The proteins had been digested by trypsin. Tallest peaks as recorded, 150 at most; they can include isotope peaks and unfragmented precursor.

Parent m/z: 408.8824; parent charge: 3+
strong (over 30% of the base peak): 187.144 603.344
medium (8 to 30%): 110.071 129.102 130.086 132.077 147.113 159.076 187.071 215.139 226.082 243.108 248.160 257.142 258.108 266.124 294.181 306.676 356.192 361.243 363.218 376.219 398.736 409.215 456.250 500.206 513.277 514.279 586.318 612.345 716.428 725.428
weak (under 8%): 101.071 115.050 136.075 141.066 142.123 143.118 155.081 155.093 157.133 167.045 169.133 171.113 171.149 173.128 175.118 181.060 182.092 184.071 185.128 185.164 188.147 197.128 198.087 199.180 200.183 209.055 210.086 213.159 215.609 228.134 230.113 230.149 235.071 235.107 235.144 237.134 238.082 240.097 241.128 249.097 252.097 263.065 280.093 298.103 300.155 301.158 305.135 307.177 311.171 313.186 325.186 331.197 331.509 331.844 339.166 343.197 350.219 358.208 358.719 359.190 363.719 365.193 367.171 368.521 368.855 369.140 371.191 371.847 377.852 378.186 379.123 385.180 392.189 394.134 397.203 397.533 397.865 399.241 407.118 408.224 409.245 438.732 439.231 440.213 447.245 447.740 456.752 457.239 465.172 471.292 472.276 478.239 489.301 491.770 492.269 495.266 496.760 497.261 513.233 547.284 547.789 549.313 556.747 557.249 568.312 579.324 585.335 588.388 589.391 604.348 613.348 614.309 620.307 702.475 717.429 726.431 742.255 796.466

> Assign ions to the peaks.
147.113 = y1, 248.160 = y2, 376.219 = y3, 513.277 = y4, 257.142 = y4^2, 612.345 = y5, 306.676 = y5^2, 725.428 = y6, 363.218 = y6^2, 796.466 = y7, 398.736 = y7^2, 456.250 = y8^2, 491.770 = y9^2, 243.108 = b2, 500.206 = b5, 129.102 = y1-18, 130.086 = y1-17, 230.149 = y2-18, 358.208 = y3-18, 359.190 = y3-17, 495.266 = y4-18, 447.245 = y8-18^2, 447.740 = y8-17^2, 547.284 = y10-17^2, 226.082 = b2-17, 258.108 = internal ADA, 300.155 = internal DAL, 350.219 = internal LVH, 365.193 = internal VHQ, 367.171 = internal HQT, 371.191 = internal ADAL, 101.071 = Q immonium, 110.071 = H immonium, 301.158 = internal DAL+i, 307.177 = y5^2+i, 363.719 = y6^2+i, 399.241 = y7^2+i, 456.752 = y8^2+i, 492.269 = y9^2+i, 514.279 = y4+i, 547.789 = y10-17^2+i, 613.348 = y5+i, 726.431 = y6+i

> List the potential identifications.
NQADALVHQTK
Match probability: 0.99

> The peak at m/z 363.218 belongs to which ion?
The ion y6^2 accounts for m/z 363.218: the last 6 residues (LVHQTK), charge 2+.